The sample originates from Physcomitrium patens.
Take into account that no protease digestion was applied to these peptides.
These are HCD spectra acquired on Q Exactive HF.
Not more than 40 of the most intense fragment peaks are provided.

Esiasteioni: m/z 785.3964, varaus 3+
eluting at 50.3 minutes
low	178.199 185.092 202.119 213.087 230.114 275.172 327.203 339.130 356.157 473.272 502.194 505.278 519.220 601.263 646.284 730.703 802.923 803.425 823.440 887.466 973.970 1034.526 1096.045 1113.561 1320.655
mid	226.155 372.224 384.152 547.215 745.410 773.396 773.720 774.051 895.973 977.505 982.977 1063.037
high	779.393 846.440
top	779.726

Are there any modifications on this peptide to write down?
The answer is no.

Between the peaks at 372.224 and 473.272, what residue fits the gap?
The match is threonine (T): gap 101.048, residue mass 101.048.

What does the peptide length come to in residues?
21 residues in total.

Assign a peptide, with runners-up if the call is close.
QTGNYVSDAFNRAKETVTPKQ
Probability: 0.99

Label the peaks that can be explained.
  275.172 y2
  372.224 y3
  473.272 y4
  745.410 y13(2+)
  802.923 y14(2+)
  846.440 y15(2+)
  895.973 y16(2+)
  977.505 y17(2+)
  1034.526 y18(2+)
  1063.037 y19(2+)
  1113.561 y20(2+)
  230.114 b2
  887.466 y16-NH3(2+)
  213.087 b2-NH3
  384.152 b4-NH3
  547.215 b5-NH3
  646.284 b6-NH3
  982.977 b18-H2O(2+)
  1096.045 b20-NH3(2+)
  202.119 a2
  779.393 prec-H2O(3+)
  779.726 prec-NH3(3+)
  226.155 internal PK
  327.203 internal TPK
  803.425 y14(2+) M+1

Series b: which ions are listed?
b2.